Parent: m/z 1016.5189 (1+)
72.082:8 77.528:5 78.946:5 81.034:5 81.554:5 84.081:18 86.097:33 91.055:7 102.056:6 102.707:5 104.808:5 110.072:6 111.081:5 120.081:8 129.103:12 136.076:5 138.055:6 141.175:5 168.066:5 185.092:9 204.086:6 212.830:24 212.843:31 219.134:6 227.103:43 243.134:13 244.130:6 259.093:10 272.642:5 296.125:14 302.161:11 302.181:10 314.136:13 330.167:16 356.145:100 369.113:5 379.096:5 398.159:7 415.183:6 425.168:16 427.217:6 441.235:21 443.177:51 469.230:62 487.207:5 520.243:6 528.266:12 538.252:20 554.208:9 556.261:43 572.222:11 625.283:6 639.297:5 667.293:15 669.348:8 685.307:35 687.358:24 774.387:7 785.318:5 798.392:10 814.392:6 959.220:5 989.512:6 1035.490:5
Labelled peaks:
356.15,int. PEE
469.23,int. PEEI
443.18,int. ESPE
556.26,b5
685.31,b6
86.10,imm(L/I)
687.36,y6
538.25,b5-H2O
330.17,b3
667.29,b6-H2O
296.13,int. ESP-H2O
314.14,int. ESP
243.13,b2
528.27,a5
798.39,b7
669.35,y6-H2O
774.39,y7
219.13,y2
102.06,imm(E)
427.22,b4
Interpretation: IESPEEISL (very strong)
Formula: C44H73N9O18 | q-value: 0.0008 | Protein match: 5-formyltetrahydrofolate cyclo-ligase (MTHFS, P49914) | Location: 95-103 | Organism: Homo sapiens | Stretches of unproven order: I1-E2, S8-L9

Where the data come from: Sample: Homo sapiens. HLA-I complexes immunoprecipitated with cross-linked W6/32 antibody from 10^8 cells, C18 desalting, iRT spike-in; Easy-nLC 1200 with 450 mm C18 column, 120 min gradient, Q Exactive HF-X, DDA Top20 and DIA. The sample: strain: HAP1; material: cultured cells; extract: HLA class I immunopeptides (W6/32 immunoprecipitation). No enzymatic digestion preceded the measurement of these peptides. Dissociation method: HCD.